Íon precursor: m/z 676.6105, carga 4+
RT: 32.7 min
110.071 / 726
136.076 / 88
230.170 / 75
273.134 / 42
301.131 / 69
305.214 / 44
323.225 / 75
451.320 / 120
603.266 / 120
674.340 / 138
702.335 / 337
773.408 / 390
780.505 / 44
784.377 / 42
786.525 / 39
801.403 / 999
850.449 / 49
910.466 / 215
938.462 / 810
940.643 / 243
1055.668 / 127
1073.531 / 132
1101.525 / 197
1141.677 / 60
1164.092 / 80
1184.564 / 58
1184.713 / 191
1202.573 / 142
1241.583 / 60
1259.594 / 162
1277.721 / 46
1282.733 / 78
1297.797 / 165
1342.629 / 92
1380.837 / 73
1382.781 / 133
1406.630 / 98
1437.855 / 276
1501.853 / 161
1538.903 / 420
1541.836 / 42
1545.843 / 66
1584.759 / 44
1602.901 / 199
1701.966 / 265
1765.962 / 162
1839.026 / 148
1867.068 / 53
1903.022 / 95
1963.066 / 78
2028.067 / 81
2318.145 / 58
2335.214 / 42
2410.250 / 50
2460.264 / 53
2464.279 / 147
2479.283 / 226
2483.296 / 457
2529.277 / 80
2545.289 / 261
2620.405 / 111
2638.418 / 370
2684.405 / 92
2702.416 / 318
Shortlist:
1. RGQTC(+57.02)VVHYTGM(+15.99)LEDGK(+304.21)K(+304.21) 0.99
Modified residues: carbamidomethylation on C5, oxidation on M12, a TMTpro tag on K17 and a TMTpro tag on K18
Precursor mass error: -0.0 ppm
Share of listed intensity explained: 70%
Bond coverage: 12 of 17
From protein: Peptidyl-prolyl cis-trans isomerase FKBP1A (Fkbp1a, Q62658)
Protein's organism: Rattus norvegicus
Stretches of unproven order: R1-C5, G16-K17
Fragment matches: y1 at 451.320 | y3 at 940.643 | y4 at 1055.668 | y5 at 1184.713 | y6 at 1297.797 | y8 at 1501.853 | y9 at 1602.901 | y10 at 1765.962 | y11 at 1903.022 | b5 at 603.266 | b6 at 702.335 | b7 at 801.403 | b8 at 938.462 | b9 at 1101.525 | b10 at 1202.573 | b11 at 1259.594 | b12 at 1406.630 | y7-CH4SO at 1380.837 | y8-CH4SO at 1437.855 | y9-CH4SO at 1538.903 | y10-CH4SO at 1701.966 | y11-CH4SO at 1839.026 | b7-NH3 at 784.377 | b10-H2O at 1184.564 | b11-H2O at 1241.583 | b12-CH4SO at 1342.629 | b14-CH4SO at 1584.759 | a6 at 674.340 | a7 at 773.408 | a8 at 910.466 | a9 at 1073.531 | HY-CO internal at 273.134 | HY internal at 301.131 | immonium H at 110.071 | immonium Y at 136.076 | whole tag at 305.214

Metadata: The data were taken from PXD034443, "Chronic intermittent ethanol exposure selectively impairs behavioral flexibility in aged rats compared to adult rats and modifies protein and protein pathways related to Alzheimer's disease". The analysed material came from Rattus norvegicus. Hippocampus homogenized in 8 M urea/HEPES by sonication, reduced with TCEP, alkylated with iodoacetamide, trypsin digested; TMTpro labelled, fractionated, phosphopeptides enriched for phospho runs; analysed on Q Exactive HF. Protease: trypsin. The instrument in this experiment was Q Exactive HF.